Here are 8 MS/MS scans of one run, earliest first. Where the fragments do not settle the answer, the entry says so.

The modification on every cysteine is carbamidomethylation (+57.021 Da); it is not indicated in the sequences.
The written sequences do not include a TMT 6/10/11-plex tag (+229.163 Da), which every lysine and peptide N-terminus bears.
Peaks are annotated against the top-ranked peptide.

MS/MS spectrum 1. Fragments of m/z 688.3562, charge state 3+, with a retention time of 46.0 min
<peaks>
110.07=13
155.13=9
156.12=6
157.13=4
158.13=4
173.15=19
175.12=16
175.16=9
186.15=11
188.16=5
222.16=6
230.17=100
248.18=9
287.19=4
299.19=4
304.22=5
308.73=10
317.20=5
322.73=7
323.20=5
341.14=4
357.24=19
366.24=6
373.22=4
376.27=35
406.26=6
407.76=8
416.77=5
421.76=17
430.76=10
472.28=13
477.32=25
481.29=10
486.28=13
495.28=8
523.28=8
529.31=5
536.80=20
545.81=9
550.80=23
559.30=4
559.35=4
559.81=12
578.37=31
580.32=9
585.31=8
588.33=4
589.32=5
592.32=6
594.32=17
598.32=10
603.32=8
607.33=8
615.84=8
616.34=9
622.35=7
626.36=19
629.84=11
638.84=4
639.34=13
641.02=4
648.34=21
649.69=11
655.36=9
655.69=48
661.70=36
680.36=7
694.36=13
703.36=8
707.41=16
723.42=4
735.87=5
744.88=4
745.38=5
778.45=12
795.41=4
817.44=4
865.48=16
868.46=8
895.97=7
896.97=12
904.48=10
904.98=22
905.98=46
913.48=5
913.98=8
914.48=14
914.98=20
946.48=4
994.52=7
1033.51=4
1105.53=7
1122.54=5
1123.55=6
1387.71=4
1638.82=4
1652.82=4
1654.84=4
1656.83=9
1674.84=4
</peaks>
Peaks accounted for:
376.27: y1 +K
477.32: y2 +T
578.37: y3 +T
707.41: y4 +E
778.45: y5 +A
865.48: y6 +S
994.52: y7 +E
287.19: b1 +G
322.73: b2++ +K
357.24: b3-H3PO4++
421.76: b4-H3PO4++
486.28: b5-H3PO4++
550.80: b6-H3PO4++
594.32: b7-H3PO4++
629.84: b8-H3PO4++
1387.71: b9-H3PO4
694.36: b9-H3PO4++
744.88: b10-H3PO4++
795.41: b11-H3PO4++
655.69: parent-H3PO4+++
230.17: intact tag
Candidate sequences:
* GKS[Phospho]EEESAETTK - 0.99
Mods: phosphorylation on S3 | Chemical formula: C75[13C]12H147N17[15N]3O34P | Error: +1.4 ppm | Observed mass: 2062.047 Da | Residues the ladder does not order: S3-E5

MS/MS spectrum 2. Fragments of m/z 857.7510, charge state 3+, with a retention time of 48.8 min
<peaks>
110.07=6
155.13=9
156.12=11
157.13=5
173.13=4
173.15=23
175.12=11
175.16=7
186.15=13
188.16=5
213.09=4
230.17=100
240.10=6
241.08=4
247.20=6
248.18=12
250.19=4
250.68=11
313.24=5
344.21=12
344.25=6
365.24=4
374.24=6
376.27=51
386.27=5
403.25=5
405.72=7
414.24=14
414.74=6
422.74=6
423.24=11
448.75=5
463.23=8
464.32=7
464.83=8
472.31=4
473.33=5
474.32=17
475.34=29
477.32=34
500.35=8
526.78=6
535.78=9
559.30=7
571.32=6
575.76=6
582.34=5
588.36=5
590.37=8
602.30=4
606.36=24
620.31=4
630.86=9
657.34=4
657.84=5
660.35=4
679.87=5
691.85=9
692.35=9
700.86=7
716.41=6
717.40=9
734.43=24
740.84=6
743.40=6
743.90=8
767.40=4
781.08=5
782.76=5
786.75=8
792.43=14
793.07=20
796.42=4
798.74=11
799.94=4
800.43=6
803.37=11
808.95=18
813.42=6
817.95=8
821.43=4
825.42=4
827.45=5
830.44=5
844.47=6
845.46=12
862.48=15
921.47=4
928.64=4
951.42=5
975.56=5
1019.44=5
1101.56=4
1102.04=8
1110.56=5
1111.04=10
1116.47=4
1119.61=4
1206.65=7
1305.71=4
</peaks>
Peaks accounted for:
376.27: y1 +K
477.32: y2 +T
606.36: y3 +E
734.43: y4 +Q
862.48: y5 +Q
975.56: y6 +L
1119.61: y8 +GS
1206.65: y9 +S
1305.71: y10 +V
386.27: b1 +R
463.23: b5++
588.36: y3-H2O
716.41: y4-H2O
717.40: y4-NH3
844.47: y5-H2O
845.46: y5-NH3
422.74: y5-H2O++
692.35: b3-NH3
414.24: b5-H3PO4++
230.17: intact tag
Candidate sequences:
* RRS[Phospho]TDSSS[Phospho]VSGSLQQETK - 0.20
* RRS[Phospho]TDSS[Phospho]SVSGSLQQETK - 0.15
* RRS[Phospho]TDS[Phospho]SSVSGSLQQETK - 0.15
* RRST[Phospho]DSSS[Phospho]VSGSLQQETK - 0.05
Positional isomers that this scan does not fully resolve.
Observed mass: 2570.231 Da

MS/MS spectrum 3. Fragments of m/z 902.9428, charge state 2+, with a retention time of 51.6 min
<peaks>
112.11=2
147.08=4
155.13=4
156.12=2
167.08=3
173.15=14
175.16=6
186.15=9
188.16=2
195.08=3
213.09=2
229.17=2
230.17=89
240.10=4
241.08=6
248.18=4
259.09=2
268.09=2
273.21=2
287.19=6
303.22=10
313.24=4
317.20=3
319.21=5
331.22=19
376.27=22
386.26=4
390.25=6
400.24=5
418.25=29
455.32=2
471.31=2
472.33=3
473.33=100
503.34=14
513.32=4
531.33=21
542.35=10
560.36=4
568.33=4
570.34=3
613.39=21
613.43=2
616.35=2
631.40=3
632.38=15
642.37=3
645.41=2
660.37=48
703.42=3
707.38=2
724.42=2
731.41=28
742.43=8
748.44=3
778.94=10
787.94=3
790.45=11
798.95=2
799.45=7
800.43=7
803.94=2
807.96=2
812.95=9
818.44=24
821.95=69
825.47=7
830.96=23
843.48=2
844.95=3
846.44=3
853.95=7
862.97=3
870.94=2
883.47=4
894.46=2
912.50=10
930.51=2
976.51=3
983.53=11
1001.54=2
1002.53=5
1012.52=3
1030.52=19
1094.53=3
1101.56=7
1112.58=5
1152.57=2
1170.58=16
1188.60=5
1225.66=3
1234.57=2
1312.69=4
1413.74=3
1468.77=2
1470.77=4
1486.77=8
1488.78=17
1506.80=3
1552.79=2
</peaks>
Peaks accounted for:
376.27: y1 +K
473.33: y2 +P
331.22: b1 +T
418.25: b2 +S
531.33: b3 +L
660.37: b4 +E
731.41: b5 +A
818.44: b6 +S
455.32: y2-H2O
542.35: y3-H3PO4
613.39: y4-H3PO4
742.43: y5-H3PO4
400.24: b2-H2O
513.32: b3-H2O
642.37: b4-H2O
800.43: b6-H2O
1030.52: b8-CH4SO
1101.56: b9-CH4SO
1234.57: b10-H3PO4
303.22: a1
390.25: a2
503.34: a3
632.38: a4
703.42: a5
790.45: a6
853.95: parent-H3PO4++
870.94: parent-CH4SO++
230.17: intact tag
Candidate sequences:
* TSLEASM[Oxidation]EAS[Phospho]PK - 0.95
Mods: oxidation on M7 and phosphorylation on S10 | Chemical formula: C67[13C]8H128N15[15N]2O29PS | Error: -1.2 ppm | Observed mass: 1803.871 Da | Residues the ladder does not order: M7-S10

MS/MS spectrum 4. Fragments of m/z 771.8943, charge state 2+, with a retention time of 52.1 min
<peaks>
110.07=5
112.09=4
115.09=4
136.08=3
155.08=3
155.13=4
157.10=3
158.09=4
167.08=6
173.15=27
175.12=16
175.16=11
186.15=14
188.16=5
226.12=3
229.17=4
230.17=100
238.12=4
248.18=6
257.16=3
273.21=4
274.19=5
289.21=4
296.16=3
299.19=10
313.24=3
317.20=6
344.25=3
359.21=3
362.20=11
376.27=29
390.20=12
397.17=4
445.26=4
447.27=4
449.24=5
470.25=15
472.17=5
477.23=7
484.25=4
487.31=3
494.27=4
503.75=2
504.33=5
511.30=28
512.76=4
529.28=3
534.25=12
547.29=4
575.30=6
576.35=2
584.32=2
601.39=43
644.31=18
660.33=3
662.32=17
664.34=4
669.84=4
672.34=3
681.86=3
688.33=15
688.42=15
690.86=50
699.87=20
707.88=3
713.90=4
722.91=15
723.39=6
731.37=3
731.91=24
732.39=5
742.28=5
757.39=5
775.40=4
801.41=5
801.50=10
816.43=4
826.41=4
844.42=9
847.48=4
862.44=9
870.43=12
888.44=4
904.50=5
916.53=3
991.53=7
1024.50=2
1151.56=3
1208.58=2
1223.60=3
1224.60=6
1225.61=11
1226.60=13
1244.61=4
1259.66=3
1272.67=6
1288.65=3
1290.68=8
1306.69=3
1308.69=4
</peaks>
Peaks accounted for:
376.27: y1 +K
504.33: y2 +Q
601.39: y3 +P
688.42: y4 +S
801.50: y5 +L
916.53: y6 +D
317.20: b1 +S
742.28: b4 +T[Phospho]ED
487.31: y2-NH3
1208.58: y8-H2O
529.28: b3-H3PO4
644.31: b4-H3PO4
757.39: b5-H3PO4
844.42: b6-H3PO4
289.21: a1
722.91: parent-H3PO4++
230.17: intact tag
Candidate sequences:
* ST[Phospho]EDLSPQK - 0.50
* S[Phospho]TEDLSPQK - 0.50
Positional isomers that this scan does not fully resolve.
Observed mass: 1541.774 Da

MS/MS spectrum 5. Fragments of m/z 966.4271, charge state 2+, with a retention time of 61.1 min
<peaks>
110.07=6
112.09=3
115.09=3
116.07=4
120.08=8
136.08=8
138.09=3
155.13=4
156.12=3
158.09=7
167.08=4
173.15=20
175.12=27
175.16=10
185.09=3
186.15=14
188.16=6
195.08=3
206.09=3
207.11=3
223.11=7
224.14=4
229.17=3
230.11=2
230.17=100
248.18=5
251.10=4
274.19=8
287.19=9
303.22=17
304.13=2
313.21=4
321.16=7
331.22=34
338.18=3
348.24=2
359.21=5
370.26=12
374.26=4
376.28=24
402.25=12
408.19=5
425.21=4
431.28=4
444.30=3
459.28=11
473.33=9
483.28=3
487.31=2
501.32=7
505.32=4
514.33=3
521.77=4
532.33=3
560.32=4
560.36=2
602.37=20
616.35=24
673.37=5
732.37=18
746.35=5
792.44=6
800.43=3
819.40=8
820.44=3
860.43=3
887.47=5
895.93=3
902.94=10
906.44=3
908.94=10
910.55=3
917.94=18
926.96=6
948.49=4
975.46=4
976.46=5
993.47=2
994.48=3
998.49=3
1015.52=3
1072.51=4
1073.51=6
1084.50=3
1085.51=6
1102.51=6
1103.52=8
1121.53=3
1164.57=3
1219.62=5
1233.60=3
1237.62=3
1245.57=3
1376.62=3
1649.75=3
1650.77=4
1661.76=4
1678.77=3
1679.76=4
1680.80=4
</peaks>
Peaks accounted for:
175.12: y1 +R
338.18: y2 +Y
425.21: y3 +S
746.35: y6 +SSF
331.22: b1 +T
459.28: b2 +Q
560.32: b3 +T
732.37: b5 +GD
819.40: b6 +S
906.44: b7 +S
158.09: y1-NH3
321.16: y2-NH3
408.19: y3-NH3
1102.51: y10-H3PO4
975.46: b8-H3PO4
303.22: a1
431.28: a2
532.33: a3
112.09: Imm-R-NH3
120.08: Imm-F
136.08: Imm-Y
230.17: intact tag
976.46: b8-H3PO4 13C
Candidate sequences:
* TQTGDSSS[Phospho]ISSFSYR - 0.65
* TQTGDSSSIS[Phospho]SFSYR - 0.15
* TQTGDSS[Phospho]SISSFSYR - 0.10
Positional isomers that this scan does not fully resolve.
Observed mass: 1930.840 Da

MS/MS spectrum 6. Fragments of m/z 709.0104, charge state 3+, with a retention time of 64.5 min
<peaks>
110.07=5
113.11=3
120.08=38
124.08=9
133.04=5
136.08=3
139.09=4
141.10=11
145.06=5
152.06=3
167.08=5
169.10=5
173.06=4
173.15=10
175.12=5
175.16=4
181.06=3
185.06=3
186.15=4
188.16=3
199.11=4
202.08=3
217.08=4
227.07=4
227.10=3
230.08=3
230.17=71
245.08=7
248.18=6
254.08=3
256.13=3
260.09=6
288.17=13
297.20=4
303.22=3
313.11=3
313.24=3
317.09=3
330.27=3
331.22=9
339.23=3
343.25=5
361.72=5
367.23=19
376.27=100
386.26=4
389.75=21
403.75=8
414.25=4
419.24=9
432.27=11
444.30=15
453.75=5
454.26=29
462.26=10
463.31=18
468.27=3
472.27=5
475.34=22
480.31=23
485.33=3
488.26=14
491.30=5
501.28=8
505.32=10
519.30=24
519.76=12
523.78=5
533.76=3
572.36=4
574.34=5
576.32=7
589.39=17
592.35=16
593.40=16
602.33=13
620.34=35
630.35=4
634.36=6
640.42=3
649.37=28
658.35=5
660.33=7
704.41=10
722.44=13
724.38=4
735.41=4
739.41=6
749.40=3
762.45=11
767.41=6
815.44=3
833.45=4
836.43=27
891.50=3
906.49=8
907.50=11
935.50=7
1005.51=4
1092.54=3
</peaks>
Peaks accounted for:
376.27: y1 +K
475.34: y2 +V
589.39: y3 +N
704.41: y4 +D
833.45: y5 +E
1005.51: y7 +GD
1092.54: y8 +S
331.22: b1 +T
432.27: b2 +T
519.30: b3 +S
620.34: b4 +T
767.41: b5 +F
572.36: y3-NH3
815.44: y5-H2O
501.28: b3-H2O
602.33: b4-H2O
749.40: b5-H2O
836.43: b6-H3PO4
935.50: b7-H3PO4
303.22: a1
491.30: a3
592.35: a4
739.41: a5
260.09: int SGD
120.08: Imm-F
230.17: intact tag
Candidate sequences:
* TTSTFS[Phospho]VSGDEDNVK - 0.95
Mods: phosphorylation on S6 | Chemical formula: C81[13C]8H144N19[15N]2O36P | Error: +3.0 ppm | Observed mass: 2124.009 Da | Residues the ladder does not order: S6-V7, G9-D10

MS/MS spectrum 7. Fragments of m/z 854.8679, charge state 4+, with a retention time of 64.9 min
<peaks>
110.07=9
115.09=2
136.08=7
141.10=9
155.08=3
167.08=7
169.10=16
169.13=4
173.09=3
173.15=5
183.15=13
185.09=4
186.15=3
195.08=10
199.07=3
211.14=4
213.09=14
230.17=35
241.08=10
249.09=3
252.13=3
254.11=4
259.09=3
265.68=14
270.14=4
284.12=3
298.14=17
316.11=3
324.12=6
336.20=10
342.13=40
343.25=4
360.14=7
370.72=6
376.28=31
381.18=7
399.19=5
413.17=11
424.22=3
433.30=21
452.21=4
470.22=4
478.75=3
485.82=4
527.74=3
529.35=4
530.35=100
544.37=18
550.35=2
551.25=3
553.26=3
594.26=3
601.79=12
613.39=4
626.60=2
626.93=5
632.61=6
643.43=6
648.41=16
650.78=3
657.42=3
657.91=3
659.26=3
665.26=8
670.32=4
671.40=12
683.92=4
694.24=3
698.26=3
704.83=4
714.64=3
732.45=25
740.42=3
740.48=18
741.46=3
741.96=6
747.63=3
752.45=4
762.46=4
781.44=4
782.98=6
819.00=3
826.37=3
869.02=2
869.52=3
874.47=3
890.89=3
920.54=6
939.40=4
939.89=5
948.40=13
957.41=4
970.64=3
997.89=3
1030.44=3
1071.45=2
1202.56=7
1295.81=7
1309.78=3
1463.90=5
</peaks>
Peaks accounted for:
376.28: y1 +K
433.30: y2 +G
530.35: y3 +P
265.68: y3++
643.43: y4 +L
740.48: y5 +P
671.40: b4
336.20: b4++
527.74: b7++ +S[Phospho]SE
650.78: b9++ +MD
740.42: b5-H3PO4
370.72: b5-H3PO4++
478.75: b7-H3PO4++
1202.56: b9-H3PO4
601.79: b9-H3PO4++
670.32: b10-H3PO4++
957.41: b15-H3PO4++
997.89: b15-NH3++
110.07: Imm-H
136.08: Imm-Y
230.17: intact tag
Candidate sequences:
* GRLDS[Phospho]SEMDHSENEDYTM[Oxidation]SS[Phospho]PLPGK - 0.50
* GRLDS[Phospho]SEMDHSENEDYTM[Oxidation]S[Phospho]SPLPGK - 0.15
* GRLDS[Phospho]SEMDHSENEDY[Phospho]TM[Oxidation]SSPLPGK - 0.10
* GRLDS[Phospho]SEMDHSENEDYT[Phospho]M[Oxidation]SSPLPGK - 0.05
Positional isomers that this scan does not fully resolve.
Observed mass: 3415.442 Da

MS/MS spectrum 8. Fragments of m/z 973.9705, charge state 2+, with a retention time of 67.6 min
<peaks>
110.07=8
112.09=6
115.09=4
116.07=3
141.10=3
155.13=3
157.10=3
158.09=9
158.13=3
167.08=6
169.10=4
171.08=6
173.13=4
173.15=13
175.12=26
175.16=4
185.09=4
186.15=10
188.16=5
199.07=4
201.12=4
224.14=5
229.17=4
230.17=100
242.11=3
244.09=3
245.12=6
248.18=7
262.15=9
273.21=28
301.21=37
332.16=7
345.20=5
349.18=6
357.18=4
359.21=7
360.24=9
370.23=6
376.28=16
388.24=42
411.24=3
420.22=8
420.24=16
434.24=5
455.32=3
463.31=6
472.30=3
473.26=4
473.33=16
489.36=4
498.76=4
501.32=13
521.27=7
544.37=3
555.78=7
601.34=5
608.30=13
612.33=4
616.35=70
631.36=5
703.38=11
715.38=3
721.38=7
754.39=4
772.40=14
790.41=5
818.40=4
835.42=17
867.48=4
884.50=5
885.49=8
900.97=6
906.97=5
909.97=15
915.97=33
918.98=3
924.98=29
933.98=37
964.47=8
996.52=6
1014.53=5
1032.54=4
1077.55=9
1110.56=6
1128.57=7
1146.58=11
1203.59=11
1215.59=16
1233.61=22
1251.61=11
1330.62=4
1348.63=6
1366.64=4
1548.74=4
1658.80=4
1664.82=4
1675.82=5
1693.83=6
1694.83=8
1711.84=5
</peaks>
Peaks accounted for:
175.12: y1 +R
262.15: y2 +S
349.18: y3 +S
420.22: y4 +A
521.27: y5 +T
608.30: y6 +S
721.38: y7 +L
835.42: y8 +N
964.47: y9 +E
1077.55: y10 +L
301.21: b1 +A
388.24: b2 +S
501.32: b3 +I
616.35: b4 +D
703.38: b5 +S
158.09: y1-NH3
245.12: y2-NH3
332.16: y3-NH3
818.40: y8-NH3
1146.58: y11-H3PO4
1233.61: y12-H3PO4
1348.63: y13-H3PO4
1548.74: y15-H3PO4
370.23: b2-H2O
772.40: b6-H3PO4
885.49: b7-H3PO4
1014.53: b8-H3PO4
1128.57: b9-H3PO4
273.21: a1
360.24: a2
473.33: a3
924.98: parent-H3PO4++
173.13: int SI-CO
201.12: int SI
244.09: int EN
357.18: int LEN
112.09: Imm-R-NH3
230.17: intact tag
Candidate sequences:
* ASIDSS[Phospho]LENLSTASSR - 0.99
Mods: phosphorylation on S6 | Chemical formula: C73[13C]4H133N21[15N]O34P | Error: +3.5 ppm | Observed mass: 1945.926 Da | Residues the ladder does not order: none

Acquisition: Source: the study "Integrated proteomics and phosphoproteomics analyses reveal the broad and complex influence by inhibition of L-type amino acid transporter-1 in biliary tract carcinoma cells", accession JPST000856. The sample was sourced from Homo sapiens. Sample conditions: strain: HuCCT1; material: biliary tract cancer cells; extract: IMAC phosphopeptide enrichment. The proteins were cleaved with trypsin. The measurements were made on Q Exactive.